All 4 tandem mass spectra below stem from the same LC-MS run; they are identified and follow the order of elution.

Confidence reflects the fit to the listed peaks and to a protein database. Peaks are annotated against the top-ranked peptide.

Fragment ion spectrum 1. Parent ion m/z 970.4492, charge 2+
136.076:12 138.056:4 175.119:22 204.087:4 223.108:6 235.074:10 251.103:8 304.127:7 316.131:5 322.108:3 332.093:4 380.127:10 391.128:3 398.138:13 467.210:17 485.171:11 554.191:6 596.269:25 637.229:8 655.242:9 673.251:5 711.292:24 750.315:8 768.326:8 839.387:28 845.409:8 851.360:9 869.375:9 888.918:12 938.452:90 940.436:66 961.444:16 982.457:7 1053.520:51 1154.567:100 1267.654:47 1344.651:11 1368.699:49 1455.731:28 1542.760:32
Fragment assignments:
ion	m/z
Imm-Y	136.08
y1	175.12
a2	223.11
int. SM(ox)	235.07
b2	251.10
int. SM(ox)S	322.11
b3-18	380.13
b3	398.14
b4	485.17
b5-18	554.19
y4	596.27
b6-18	655.24
b6	673.25
y5	711.29
b7-18	768.33
y6	839.39
y14(2+)	845.41
b8-18	869.38
y15(2+)	888.92
precursor-64(2+)	938.45
y7	940.44
precursor-18(2+)	961.44
b9-18	982.46
y8	1053.52
y9	1154.57
y10	1267.65
y11	1368.70
y12	1455.73
y13	1542.76
Assignment: YSM(ox)SSTLTLTKDEYER
Posterior probability: 0.99
Molecular formula: C82H130N20O32S; Calculated mass: 1938.8881 Da; Matched intensity: 90%; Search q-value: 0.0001; Measured neutral mass: 1938.884 Da

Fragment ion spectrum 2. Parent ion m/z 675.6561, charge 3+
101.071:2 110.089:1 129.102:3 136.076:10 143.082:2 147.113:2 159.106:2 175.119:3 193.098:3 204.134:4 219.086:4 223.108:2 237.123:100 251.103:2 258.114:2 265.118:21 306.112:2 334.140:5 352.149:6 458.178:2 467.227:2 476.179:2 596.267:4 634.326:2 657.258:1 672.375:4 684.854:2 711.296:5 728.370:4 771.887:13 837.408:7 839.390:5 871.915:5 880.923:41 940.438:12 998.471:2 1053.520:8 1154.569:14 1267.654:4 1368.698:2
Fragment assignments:
ion	m/z
Imm-Y	136.08
y1	175.12
int. YS-28	223.11
a2	237.12
int. YS	251.10
b2	265.12
int. SMS	306.11
b3-18	334.14
b3	352.15
y3	467.23
y4	596.27
y10(2+)	634.33
b6	657.26
y11(2+)	684.85
y5	711.30
y12(2+)	728.37
y13(2+)	771.89
y14(2+)	837.41
y6	839.39
y15-18(2+)	871.92
y15(2+)	880.92
y7	940.44
y8	1053.52
y9	1154.57
y10	1267.65
y11	1368.70
Assignment: TYSMSSTLTLTKDEYER
Posterior probability: 0.99
Molecular formula: C86H137N21O33S; Calculated mass: 2023.9408 Da; Matched intensity: 89%; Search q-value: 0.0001; Measured neutral mass: 2023.946 Da

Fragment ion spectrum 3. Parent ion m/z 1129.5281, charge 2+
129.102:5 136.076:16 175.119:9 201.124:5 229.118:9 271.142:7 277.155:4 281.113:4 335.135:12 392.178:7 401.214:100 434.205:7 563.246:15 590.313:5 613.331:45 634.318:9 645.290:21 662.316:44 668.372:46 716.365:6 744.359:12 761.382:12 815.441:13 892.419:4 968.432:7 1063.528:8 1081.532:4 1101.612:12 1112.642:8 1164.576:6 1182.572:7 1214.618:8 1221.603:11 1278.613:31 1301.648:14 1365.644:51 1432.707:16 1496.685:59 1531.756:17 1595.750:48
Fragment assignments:
ion	m/z
Imm-Y	136.08
y1	175.12
a2	201.12
b2	229.12
int. GNV	271.14
int. LY	277.16
int. YGN	335.14
b3	392.18
y3	401.21
int. YGNV	434.21
b5	563.25
a6	634.32
b6-17	645.29
b6	662.32
y6	668.37
b7-17	744.36
b7	761.38
y7	815.44
b8	892.42
y9	1063.53
y10	1164.58
y12-64	1214.62
y11	1221.60
y12	1278.61
y13-64	1301.65
y13	1365.64
y14	1496.69
y15-64	1531.76
y15	1595.75
Assignment: DLYGNVVMSGGTTM(ox)FPGIPER at M+1
Posterior probability: 0.90
Molecular formula: C98H153N25O32S2; Calculated mass: 2256.0555 Da; Matched intensity: 84%; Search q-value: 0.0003; Measured neutral mass: 2257.042 Da (M+1 peak)

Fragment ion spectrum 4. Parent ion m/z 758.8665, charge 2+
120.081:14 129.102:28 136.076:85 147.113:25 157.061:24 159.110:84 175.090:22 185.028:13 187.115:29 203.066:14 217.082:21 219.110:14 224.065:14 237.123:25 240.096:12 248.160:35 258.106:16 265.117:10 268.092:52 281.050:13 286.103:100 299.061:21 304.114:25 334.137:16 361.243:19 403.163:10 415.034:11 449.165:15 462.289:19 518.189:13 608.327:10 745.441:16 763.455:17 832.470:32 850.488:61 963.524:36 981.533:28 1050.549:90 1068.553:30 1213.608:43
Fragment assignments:
ion	m/z
y1-18	129.10
Imm-Y	136.08
y1	147.11
b2	203.07
int. TY-28	237.12
y2	248.16
int. TY	265.12
b3-18	286.10
b3	304.11
int. TYS(-h2o)	334.14
y3	361.24
b4-18	449.17
y4	462.29
b5-18	518.19
y7-18	745.44
y7	763.46
y8-18	832.47
y8	850.49
y9-18	963.52
y9	981.53
y10	1050.55
y11	1213.61
Assignment: DSTYS(-h2o)MSSTLTLTK
Posterior probability: 0.90
Molecular formula: C64H105N15O25S; Calculated mass: 1515.7127 Da; Matched intensity: 65%; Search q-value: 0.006; Measured neutral mass: 1515.718 Da

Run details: The peptides result from digestion with trypsin. Recorded on LTQ Orbitrap Elite.